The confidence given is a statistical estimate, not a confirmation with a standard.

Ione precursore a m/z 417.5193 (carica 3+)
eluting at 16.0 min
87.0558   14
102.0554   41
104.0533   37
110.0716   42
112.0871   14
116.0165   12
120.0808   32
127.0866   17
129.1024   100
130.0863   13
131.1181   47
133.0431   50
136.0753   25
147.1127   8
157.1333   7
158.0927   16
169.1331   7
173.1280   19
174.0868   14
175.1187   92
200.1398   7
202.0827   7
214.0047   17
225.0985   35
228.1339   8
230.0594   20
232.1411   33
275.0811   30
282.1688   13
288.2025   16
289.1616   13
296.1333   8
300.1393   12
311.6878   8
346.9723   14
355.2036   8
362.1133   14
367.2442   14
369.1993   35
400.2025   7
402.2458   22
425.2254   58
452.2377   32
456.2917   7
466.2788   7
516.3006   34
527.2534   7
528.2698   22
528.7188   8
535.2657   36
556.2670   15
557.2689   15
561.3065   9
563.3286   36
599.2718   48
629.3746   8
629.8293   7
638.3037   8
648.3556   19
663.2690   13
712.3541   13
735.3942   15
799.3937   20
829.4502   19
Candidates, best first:
#1 IC(cam)NSLM(ox)M(ox)HGR | 90%
Monoisotopic mass: 1249.5366 Da; Matched intensity: 33%; Precursor neutral mass: 1249.536 Da; Residues the ladder does not order: I1-L5
Explained peaks:
87.0558   14 imm. N
102.0554   41 unknown
104.0533   37 imm. M
110.0716   42 imm. H
112.0871   14 imm. R-NH3
116.0165   12 unknown
120.0808   32 unknown
127.0866   17 unknown
129.1024   100 unknown
130.0863   13 unknown
131.1181   47 unknown
133.0431   50 imm. C(cam)
136.0753   25 unknown
147.1127   8 unknown
157.1333   7 unknown
158.0927   16 y1-NH3+
169.1331   7 unknown
173.1280   19 unknown
174.0868   14 unknown
175.1187   92 y1+
200.1398   7 unknown
202.0827   7 unknown
214.0047   17 unknown
225.0985   35 unknown
228.1339   8 unknown
230.0594   20 unknown
232.1411   33 y2+
275.0811   30 unknown
282.1688   13 unknown
288.2025   16 unknown
289.1616   13 unknown
296.1333   8 unknown
300.1393   12 unknown
311.6878   8 unknown
346.9723   14 unknown
355.2036   8 unknown
362.1133   14 unknown
367.2442   14 unknown
369.1993   35 y3+
400.2025   7 unknown
402.2458   22 unknown
425.2254   58 unknown
452.2377   32 y4-CH4SO+
456.2917   7 unknown
466.2788   7 unknown
516.3006   34 unknown
527.2534   7 unknown
528.2698   22 unknown
528.7188   8 unknown
535.2657   36 unknown
556.2670   15 unknown
557.2689   15 unknown
561.3065   9 unknown
563.3286   36 unknown
599.2718   48 y5-CH4SO+
629.3746   8 unknown
629.8293   7 unknown
638.3037   8 unknown
648.3556   19 unknown
663.2690   13 y5+
712.3541   13 y6-CH4SO+
735.3942   15 unknown
799.3937   20 y7-CH4SO+
829.4502   19 unknown

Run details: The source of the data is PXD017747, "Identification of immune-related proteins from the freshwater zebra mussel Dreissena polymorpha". The biological source of the sample is Dreissena polymorpha. The enzyme used for digestion was trypsin. Source instrument: Q Exactive HF.